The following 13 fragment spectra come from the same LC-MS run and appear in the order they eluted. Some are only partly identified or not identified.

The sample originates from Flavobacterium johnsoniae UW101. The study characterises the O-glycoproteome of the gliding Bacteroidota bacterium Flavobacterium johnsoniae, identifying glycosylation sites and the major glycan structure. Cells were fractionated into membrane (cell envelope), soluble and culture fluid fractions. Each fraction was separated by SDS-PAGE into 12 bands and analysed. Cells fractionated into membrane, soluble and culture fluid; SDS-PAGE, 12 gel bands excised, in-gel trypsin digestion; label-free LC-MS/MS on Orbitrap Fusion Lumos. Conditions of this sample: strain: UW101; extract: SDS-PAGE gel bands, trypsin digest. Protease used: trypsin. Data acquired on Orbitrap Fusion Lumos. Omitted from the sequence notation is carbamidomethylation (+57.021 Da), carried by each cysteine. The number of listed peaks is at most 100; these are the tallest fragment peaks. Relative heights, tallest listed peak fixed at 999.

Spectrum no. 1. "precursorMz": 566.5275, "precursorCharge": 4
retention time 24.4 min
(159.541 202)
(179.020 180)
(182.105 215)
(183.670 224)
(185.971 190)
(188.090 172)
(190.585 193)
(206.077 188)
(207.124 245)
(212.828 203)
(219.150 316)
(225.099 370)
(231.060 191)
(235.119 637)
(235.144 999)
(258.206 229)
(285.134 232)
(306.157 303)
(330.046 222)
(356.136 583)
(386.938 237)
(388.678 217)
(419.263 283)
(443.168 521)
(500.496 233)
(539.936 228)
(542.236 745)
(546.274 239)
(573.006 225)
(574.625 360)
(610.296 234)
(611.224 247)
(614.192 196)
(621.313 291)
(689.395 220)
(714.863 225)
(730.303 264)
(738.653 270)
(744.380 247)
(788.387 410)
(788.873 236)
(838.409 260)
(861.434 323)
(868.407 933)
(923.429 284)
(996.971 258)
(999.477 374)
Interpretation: VSHW[Dioxidation]PHFVEIDQAHESGKK
How sure: uncertain, 40%
Also possible: none
Precursor neutral mass: 2262.081 Da
Identified fragments:
542.236	b4
443.168	internal-SHW[Dioxidation]
999.477	y9
574.625	y15+++
861.434	y15++
306.157	b3-H2O
621.313	y11++
923.429	b7
419.263	y4
744.380	y13++
610.296	internal-PHFVE
388.678	b6++

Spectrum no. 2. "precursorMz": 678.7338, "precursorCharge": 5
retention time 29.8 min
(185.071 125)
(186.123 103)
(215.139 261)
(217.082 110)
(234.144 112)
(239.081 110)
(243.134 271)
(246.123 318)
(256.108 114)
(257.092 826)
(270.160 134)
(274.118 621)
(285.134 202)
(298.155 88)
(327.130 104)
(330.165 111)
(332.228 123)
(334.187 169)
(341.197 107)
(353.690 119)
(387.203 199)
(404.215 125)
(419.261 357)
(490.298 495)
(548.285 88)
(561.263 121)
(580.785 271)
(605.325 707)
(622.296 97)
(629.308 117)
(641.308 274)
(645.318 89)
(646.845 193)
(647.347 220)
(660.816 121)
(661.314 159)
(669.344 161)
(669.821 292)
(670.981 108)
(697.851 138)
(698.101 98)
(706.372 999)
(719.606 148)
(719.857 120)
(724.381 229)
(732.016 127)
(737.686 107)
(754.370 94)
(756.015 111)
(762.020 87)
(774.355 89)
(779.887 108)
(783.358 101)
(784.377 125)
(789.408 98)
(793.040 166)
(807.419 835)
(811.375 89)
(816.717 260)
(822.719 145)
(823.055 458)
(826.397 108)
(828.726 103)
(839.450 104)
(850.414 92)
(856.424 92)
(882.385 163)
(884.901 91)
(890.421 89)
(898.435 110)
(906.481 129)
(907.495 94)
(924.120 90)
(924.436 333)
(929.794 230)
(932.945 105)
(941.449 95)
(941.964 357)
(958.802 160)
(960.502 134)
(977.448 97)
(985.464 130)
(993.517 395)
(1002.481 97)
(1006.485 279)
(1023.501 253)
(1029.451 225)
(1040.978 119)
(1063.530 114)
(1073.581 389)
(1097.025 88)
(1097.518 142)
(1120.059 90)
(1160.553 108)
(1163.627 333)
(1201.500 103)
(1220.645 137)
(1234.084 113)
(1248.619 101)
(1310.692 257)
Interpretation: AW[Oxidation]LESPGHKENIEGNYTHFGISVTTDASGKK
How sure: favoured, 75%
Also possible: none
Precursor neutral mass: 3388.633 Da
Identified fragments:
706.372	y7
807.419	y8
605.325	y6
274.118	b2
490.298	y5
993.517	y10
941.964	y18++
419.261	y4
1163.627	y12
246.123	a2
1006.485	y19++
243.134	internal-LE
215.139	internal-LE-CO
1310.692	y13
929.794	y26+++
724.381	y14++
647.347	y13-H2O++ 13C
285.134	internal-HF
387.203	b3
646.845	y13-H2O++
958.802	y27+++
906.481	y9
404.215	y8++
332.228	y3
353.690	y7++
256.108	b2-H2O
330.165	internal-LES
217.082	internal-ES
186.123	internal-GK
828.726	b22+++
1248.619	y23++
789.408	y8-H2O
754.370	b13++
1120.059	y21++
774.355	b14-NH3++
762.020	b20+++

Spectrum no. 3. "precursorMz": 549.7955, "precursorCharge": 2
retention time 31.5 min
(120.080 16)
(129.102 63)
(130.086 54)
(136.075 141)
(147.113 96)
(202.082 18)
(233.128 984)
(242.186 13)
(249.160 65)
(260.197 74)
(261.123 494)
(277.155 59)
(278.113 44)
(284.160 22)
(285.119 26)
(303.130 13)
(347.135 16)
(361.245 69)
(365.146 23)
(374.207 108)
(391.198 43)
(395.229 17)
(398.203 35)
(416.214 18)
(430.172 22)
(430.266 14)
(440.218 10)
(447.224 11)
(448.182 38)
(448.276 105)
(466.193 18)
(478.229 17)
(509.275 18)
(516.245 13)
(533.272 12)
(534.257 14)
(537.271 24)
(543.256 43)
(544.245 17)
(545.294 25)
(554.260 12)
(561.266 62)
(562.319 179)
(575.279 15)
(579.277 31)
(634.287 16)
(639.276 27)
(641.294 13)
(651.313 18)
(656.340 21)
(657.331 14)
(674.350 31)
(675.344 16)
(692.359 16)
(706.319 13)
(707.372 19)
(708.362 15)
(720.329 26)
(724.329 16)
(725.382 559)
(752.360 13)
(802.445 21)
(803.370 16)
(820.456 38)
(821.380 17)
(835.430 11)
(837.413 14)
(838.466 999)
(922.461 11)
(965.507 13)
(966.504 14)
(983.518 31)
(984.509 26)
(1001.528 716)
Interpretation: PYLYNSTLK
How sure: secure, 99%
Also possible: none
Precursor error: +0.7 ppm; Organism: Flavobacterium johnsoniae; Precursor neutral mass: 1097.576 Da; Stretches of unproven order: none
Identified fragments:
838.466	y7
233.128	a2
1001.528	y8
725.382	y6
261.123	b2
562.319	y5
136.075	imm. Y
374.207	b3
448.276	y4
147.113	y1
260.197	y2
361.245	y3
249.160	internal-YL-CO
129.102	y1-H2O
277.155	internal-YL
130.086	y1-NH3
278.113	internal-YN
391.198	internal-LYN
820.456	y7-H2O
983.518	y8-H2O
285.119	internal-NST-H2O
984.509	y8-NH3
720.329	b6-H2O
545.294	y5-NH3
537.271	b4
365.146	internal-YNS
707.372	y6-H2O
416.214	internal-NSTL
466.193	internal-YNST
651.313	b5
509.275	a4
202.082	internal-NS
478.229	internal-LYNS
821.380	b7-H2O
634.287	b5-NH3
347.135	internal-YNS-H2O
708.362	y6-NH3
430.266	y4-H2O
303.130	internal-NST
242.186	y2-H2O
554.260	internal-YLYN
440.218	internal-YLY

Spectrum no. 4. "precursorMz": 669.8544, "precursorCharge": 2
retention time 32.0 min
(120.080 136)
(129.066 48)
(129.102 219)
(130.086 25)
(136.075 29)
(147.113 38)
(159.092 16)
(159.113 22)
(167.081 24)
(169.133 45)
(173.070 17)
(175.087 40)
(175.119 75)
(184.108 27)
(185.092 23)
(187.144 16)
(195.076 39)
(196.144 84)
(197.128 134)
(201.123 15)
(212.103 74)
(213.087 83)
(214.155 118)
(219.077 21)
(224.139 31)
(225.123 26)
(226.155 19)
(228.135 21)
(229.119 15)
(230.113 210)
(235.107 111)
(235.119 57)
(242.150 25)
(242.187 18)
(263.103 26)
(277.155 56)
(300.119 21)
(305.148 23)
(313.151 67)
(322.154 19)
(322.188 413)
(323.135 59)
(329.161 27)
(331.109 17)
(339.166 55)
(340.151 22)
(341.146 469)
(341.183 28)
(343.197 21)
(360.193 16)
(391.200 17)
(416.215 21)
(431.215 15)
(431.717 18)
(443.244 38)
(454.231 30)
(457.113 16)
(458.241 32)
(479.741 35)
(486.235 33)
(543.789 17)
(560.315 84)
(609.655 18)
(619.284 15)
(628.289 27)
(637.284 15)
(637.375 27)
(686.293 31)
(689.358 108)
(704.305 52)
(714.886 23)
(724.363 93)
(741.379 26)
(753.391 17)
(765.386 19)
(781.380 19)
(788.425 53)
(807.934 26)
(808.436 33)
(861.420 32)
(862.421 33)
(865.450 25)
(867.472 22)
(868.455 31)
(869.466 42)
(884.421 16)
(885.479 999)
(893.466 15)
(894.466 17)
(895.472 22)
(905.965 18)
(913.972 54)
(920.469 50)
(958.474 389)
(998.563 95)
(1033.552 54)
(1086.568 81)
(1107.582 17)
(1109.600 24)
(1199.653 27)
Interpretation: [Delta:H(2)C(2)]-EGQLPVEGTINR
How sure: probable, 85%
Also possible: none
Precursor error: +0.2 ppm; Organism: Flavobacterium johnsoniae; Precursor neutral mass: 1337.694 Da; Stretches of unproven order: E1-G2, G8-N11
Identified fragments:
885.479	y8
341.146	b3
689.358	y6
998.563	y9
560.315	y5
213.087	b2
175.119	y1
313.151	a3
323.135	b3-H2O
788.425	y7
195.076	b2-H2O
443.244	y8++
868.455	y8-NH3
454.231	b4
1109.600	y10-NH3
185.092	a2
867.472	y8-H2O

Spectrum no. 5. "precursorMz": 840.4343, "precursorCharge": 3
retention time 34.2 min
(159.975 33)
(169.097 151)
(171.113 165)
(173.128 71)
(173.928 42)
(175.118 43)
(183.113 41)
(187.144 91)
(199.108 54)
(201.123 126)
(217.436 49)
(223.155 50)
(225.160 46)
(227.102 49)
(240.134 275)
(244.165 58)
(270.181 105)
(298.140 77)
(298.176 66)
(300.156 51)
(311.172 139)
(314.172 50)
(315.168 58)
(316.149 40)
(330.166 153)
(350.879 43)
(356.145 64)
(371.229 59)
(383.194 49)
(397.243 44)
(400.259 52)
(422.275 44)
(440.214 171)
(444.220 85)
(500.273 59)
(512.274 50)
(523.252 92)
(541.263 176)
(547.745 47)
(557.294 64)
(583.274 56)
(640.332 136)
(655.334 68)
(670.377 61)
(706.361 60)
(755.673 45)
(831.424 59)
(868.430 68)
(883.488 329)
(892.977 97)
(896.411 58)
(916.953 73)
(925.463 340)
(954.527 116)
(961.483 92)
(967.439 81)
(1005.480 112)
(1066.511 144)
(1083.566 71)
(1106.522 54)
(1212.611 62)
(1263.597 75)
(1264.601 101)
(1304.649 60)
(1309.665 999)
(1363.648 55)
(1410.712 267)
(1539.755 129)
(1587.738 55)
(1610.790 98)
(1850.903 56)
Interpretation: GLVTDLAPAAAETPEEAPAAE[Methyl]EKPK
How sure: uncertain, 40%
Also possible: GLVTDLAPAAAETPEEAPAAEE[Methyl]KPK (uncertain, 40%)
The doubt is over which residue is modified.
Organism: Flavobacterium johnsoniae; Precursor neutral mass: 2518.281 Da
Identified fragments (top candidate):
1309.665	y12
925.463	y18++
883.488	y8
240.134	internal-APA
1410.712	y13
541.263	internal-PAAAET
440.214	internal-PAAAE
171.113	b2
330.166	internal-TDL
169.097	internal-AP
311.172	internal-APAA
640.332	internal-PAAE[Methyl]EK
1539.755	y14
201.123	internal-VT
954.527	y9
270.181	b3
1610.790	y15
298.140	internal-EAP
916.953	y18-NH3++
173.128	internal-VT-CO
1083.566	y10
868.430	y17-NH3++
655.334	y12++
356.145	internal-PEE
1212.611	y11
670.377	b7
371.229	b4
244.165	y2
199.108	internal-TP
300.156	internal-DLA
314.172	y5-NH3++
227.102	internal-PE
383.194	internal-PAAE[Methyl]
183.113	internal-VT-H2O
316.149	internal-VTD

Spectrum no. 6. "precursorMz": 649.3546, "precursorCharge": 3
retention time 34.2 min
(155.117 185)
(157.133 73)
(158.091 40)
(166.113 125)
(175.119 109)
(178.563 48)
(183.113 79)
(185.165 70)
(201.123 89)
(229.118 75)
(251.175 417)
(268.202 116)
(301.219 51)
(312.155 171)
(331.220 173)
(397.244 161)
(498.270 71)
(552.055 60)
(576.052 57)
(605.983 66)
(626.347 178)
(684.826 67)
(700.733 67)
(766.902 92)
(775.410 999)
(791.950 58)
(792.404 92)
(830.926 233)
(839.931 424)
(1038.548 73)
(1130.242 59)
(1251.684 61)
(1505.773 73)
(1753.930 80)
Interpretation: [Delta:H(2)C(2)]-LKEPSNPVFVYSLDRR
How sure: uncertain, 40%
Also possible: none
Precursor neutral mass: 1945.042 Da
Identified fragments:
775.410	y13++
839.931	y14++
251.175	b2-NH3
830.926	y14-H2O++
626.347	y10++
331.220	y2
397.244	b3
166.113	y2++
268.202	b2
175.119	y1
766.902	y13-NH3++
792.404	y6-NH3
201.123	internal-SL
1753.930	b15-H2O
183.113	internal-SL-H2O
229.118	internal-LD
1251.684	y10
158.091	y1-NH3

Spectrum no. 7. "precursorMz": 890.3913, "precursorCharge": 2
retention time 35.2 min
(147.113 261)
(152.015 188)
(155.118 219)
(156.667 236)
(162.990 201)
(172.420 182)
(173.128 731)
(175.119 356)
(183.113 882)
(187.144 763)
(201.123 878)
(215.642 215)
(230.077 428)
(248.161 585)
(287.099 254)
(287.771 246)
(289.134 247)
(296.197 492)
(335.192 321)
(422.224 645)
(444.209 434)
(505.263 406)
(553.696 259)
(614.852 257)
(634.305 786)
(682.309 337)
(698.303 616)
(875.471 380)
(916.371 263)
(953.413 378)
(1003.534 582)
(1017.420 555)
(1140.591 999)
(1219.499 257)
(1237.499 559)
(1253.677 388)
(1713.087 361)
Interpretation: VTLNDGYTW[Dioxidation]EM[Oxidation]SSTK
How sure: probable, 90%
Also possible: none
Precursor error: +0.6 ppm; Organism: Flavobacterium johnsoniae; Precursor neutral mass: 1778.768 Da; Stretches of unproven order: V1-T2, L3-D5, G6-Y7, E10-M11
Identified fragments:
183.113	b2-H2O
201.123	b2
634.305	y6-CH4SO
173.128	a2
422.224	y4
698.303	y6
248.161	y2
1237.499	y10
1017.420	y8
296.197	b3-H2O
444.209	internal-TLND
230.077	internal-ND
505.263	y5-CH4SO
335.192	y3
916.371	y7
147.113	y1
1219.499	y10-H2O
287.099	internal-NDG

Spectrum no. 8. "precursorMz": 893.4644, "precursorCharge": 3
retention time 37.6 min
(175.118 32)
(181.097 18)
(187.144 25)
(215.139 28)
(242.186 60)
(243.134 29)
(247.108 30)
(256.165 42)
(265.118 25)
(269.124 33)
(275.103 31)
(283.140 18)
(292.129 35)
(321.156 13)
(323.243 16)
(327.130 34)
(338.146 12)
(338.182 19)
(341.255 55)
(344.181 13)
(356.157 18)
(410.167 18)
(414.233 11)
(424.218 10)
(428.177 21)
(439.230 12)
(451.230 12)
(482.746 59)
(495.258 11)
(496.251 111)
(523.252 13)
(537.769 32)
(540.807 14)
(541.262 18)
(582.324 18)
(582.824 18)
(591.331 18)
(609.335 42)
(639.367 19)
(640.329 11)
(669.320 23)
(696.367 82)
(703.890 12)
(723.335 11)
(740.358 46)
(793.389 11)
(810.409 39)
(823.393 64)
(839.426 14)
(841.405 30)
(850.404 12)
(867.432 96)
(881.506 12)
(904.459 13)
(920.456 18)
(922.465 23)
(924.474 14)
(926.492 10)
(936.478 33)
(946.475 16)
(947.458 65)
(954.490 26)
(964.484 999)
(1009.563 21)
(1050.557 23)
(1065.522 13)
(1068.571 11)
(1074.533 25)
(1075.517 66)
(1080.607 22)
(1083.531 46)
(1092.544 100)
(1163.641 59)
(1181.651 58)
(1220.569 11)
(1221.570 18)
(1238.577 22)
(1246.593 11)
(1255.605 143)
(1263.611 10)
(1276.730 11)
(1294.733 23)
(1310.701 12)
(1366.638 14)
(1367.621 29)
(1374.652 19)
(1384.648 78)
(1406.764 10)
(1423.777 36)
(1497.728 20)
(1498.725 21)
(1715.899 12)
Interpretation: IKVPNN[Deamidated]TLGAATIEYQPGNSIGTYR
How sure: uncertain, 50%
Also possible: IKVPN[Deamidated]NTLGAATIEYQPGNSIGTYR (uncertain, 45%)
The doubt is over which residue is modified.
Organism: Flavobacterium johnsoniae; Precursor neutral mass: 2677.371 Da
Identified fragments (top candidate):
964.484	y9
1255.605	y11
496.251	y4
1092.544	y10
867.432	y8
696.367	y6
1384.648	y12
1075.517	y10-NH3
947.458	y9-NH3
242.186	b2
1163.641	b12-H2O
482.746	y9++
1181.651	b12
341.255	b3
740.358	y13-H2O++
609.335	y5
810.409	y7
1423.777	b14
292.129	internal-YQ
327.130	internal-PNN[Deamidated]
269.124	internal-PGN
537.769	y10-H2O++
175.118	y1
247.108	internal-TY-H2O
1367.621	y12-NH3
243.134	internal-IE
215.139	internal-TL
265.118	internal-TY
187.144	internal-TL-CO
1074.533	y10-H2O
1294.733	b13
1080.607	b11
1238.577	y11-NH3
1498.725	y13 13C
428.177	internal-PNN[Deamidated]T
1009.563	b10
1497.728	y13
338.182	y2
283.140	internal-QPG
591.331	b12++
356.157	internal-PGNS
582.824	b12-H2O++ 13C
541.262	internal-PNN[Deamidated]TL
582.324	b12-H2O++
323.243	b3-H2O
946.475	y9-H2O
1366.638	y12-H2O
540.807	b11++
344.181	internal-TIE
321.156	y2-NH3
850.404	y8-NH3
881.506	b8
439.230	y3
793.389	y7-NH3
1276.730	b13-H2O
1406.764	b14-NH3

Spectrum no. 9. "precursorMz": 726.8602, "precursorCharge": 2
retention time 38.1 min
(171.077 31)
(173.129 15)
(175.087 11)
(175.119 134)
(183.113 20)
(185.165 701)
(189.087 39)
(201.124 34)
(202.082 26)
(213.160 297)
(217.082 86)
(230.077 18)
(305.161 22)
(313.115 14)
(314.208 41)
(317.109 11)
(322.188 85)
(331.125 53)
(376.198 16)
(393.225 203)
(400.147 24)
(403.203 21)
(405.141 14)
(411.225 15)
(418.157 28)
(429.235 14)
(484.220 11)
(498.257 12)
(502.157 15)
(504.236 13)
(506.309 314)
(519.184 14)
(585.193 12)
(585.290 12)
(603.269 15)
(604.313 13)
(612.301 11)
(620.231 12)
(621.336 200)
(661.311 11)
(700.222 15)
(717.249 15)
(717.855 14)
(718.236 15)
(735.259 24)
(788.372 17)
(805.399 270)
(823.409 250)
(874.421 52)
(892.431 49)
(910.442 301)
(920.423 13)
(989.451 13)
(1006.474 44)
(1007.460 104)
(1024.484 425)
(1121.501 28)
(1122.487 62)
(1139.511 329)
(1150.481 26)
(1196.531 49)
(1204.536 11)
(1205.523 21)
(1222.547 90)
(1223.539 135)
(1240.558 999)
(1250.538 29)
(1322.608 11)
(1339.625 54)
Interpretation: LVTDNSW[Oxidation]DIAFR
How sure: probable, 90%
Also possible: none
Precursor error: +0.9 ppm; Organism: Flavobacterium johnsoniae; Precursor neutral mass: 1451.706 Da; Stretches of unproven order: none
Identified fragments:
1240.558	y10
185.165	a2
1024.484	y8
1139.511	y9
506.309	y4
910.442	y7
213.160	b2
805.399	y6-H2O
823.409	y6
393.225	y3
621.336	y5
1223.539	y10-NH3
175.119	y1
1007.460	y8-NH3
1222.547	y10-H2O
217.082	internal-TD
322.188	y2
1122.487	y9-NH3
1339.625	y11
331.125	internal-TDN
892.431	y7-H2O
1006.474	y8-H2O
314.208	b3
189.087	internal-TD-CO
201.124	internal-VT
1121.501	y9-H2O
418.157	internal-TDNS
202.082	internal-NS
305.161	y2-NH3
403.203	y6-H2O++
183.113	internal-VT-H2O
230.077	internal-DN
376.198	y3-NH3
411.225	b4-H2O
173.129	internal-VT-CO
313.115	internal-TDN-H2O
405.141	internal-SW[Oxidation]D
519.184	internal-DNSW[Oxidation]
717.855	prec-H2O++
429.235	b4
504.236	y8-NH3++
604.313	y5-NH3
661.311	y11-H2O++
1322.608	y11-NH3
317.109	internal-DNS
612.301	b6-H2O

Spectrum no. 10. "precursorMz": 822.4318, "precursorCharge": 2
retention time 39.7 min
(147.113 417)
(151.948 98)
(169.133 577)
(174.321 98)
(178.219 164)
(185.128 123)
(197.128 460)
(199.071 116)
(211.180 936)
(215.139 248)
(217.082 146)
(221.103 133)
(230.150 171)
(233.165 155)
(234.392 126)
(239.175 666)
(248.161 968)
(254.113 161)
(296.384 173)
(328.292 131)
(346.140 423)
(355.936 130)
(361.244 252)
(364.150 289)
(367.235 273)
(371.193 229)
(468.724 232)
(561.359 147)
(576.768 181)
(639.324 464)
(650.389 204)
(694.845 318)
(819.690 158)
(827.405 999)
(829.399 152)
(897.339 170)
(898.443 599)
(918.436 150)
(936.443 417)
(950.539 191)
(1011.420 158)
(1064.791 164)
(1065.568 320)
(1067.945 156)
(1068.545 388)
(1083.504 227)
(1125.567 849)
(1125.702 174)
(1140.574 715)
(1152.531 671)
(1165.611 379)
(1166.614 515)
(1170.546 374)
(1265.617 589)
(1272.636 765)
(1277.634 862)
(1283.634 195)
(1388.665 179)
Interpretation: [Delta:H(2)C(2)]-VLQHSDTEFSLITK
How sure: favoured, 75%
Also possible: none
Precursor neutral mass: 1642.849 Da
Identified fragments:
248.161	y2
211.180	a2
1277.634	y11
1140.574	y10
1152.531	b10-H2O
239.175	b2
1265.617	b11-H2O
639.324	y11++
197.128	internal-IT-H2O
346.140	internal-EFS-H2O
147.113	y1
936.443	b8
1170.546	b10
694.845	y12-NH3++
364.150	internal-EFS
367.235	b3
361.244	y3
215.139	internal-IT
468.724	b8++
1083.504	b9
1283.634	b11
576.768	b10-H2O++
1388.665	y12-NH3
230.150	y2-H2O
918.436	b8-H2O
561.359	y5
217.082	internal-DT
199.071	internal-DT-H2O

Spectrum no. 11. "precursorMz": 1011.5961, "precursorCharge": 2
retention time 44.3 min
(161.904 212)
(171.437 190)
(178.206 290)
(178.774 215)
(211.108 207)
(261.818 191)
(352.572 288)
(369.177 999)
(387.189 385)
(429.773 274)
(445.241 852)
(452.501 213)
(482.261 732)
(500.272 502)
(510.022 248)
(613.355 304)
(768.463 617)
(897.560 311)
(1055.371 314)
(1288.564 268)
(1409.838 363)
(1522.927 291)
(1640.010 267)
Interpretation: [Acetyl]-VSGTILEVTLAKPILPNSK
How sure: uncertain, 40%
Also possible: none
Precursor neutral mass: 2021.178 Da
Identified fragments:
369.177	b4-H2O
445.241	y4
482.261	b5-H2O
768.463	y7
500.272	b5
387.189	b4
1409.838	y13
613.355	b6
1522.927	y14
211.108	b2-H2O

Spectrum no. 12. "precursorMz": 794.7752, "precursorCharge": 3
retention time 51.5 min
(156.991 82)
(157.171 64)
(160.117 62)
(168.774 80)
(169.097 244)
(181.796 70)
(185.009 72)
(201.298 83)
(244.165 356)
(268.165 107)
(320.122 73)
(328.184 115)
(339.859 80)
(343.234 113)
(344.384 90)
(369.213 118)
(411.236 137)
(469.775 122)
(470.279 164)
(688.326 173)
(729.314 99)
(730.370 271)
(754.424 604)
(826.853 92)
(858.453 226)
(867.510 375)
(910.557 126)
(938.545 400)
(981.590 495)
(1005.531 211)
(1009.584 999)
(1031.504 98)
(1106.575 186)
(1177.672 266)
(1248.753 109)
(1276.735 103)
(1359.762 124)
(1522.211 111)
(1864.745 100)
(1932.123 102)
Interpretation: [Delta:H(2)C(2)]-RLDFPVLAAPAVTFGDITEVPK
How sure: favoured, 75%
Also possible: none
Precursor neutral mass: 2381.304 Da
Identified fragments:
1009.584	b9
754.424	b6
981.590	a9
938.545	b8
867.510	b7
244.165	y2
1177.672	b11
169.097	internal-AP
858.453	y8
1005.531	y9
1106.575	y10
411.236	b3
910.557	a8
469.775	b8++
369.213	internal-PAVT
328.184	b5++
343.234	y3
1248.753	a12
268.165	internal-PAV
1276.735	b12
320.122	internal-FGD

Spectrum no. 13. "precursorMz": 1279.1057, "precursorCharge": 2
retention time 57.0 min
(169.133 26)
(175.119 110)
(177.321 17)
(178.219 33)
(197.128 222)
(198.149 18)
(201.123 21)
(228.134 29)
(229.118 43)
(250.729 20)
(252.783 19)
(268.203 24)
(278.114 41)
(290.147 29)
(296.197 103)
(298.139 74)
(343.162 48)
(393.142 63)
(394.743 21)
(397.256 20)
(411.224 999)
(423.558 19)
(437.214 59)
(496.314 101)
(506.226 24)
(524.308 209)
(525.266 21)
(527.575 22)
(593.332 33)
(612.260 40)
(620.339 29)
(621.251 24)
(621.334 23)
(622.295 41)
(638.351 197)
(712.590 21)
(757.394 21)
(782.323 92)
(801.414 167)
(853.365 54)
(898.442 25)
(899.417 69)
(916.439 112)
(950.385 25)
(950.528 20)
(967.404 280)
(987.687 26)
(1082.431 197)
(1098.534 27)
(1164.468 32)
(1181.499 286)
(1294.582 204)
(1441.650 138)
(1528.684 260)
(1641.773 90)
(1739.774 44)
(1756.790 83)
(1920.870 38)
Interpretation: [Delta:H(2)C(2)]-IGVDINYDISFIVDNACGQFDR
How sure: probable, 90%
Also possible: none
Precursor error: +0.5 ppm; Organism: Flavobacterium johnsoniae; Precursor neutral mass: 2556.197 Da; Stretches of unproven order: I1-G2, G18-Q19
Identified fragments:
411.224	b4
1181.499	y10
967.404	y8
1528.684	y13
197.128	b2
524.308	b5
1294.582	y11
638.351	b6
1082.431	y9
801.414	b7
1441.650	y12
916.439	b8
175.119	y1
296.197	b3
496.314	a5
782.323	y6
1641.773	y14
1756.790	y15
899.417	b8-NH3
393.142	internal-NYD
437.214	y3
853.365	y7
343.162	internal-DIN
1739.774	y15-NH3
229.118	internal-DI
622.295	y5
278.114	internal-NY
1164.468	y10-NH3
290.147	y2
620.339	b6-H2O
228.134	internal-IN
169.133	a2
950.385	y8-NH3
268.203	a3
506.226	internal-DINY
201.123	internal-IS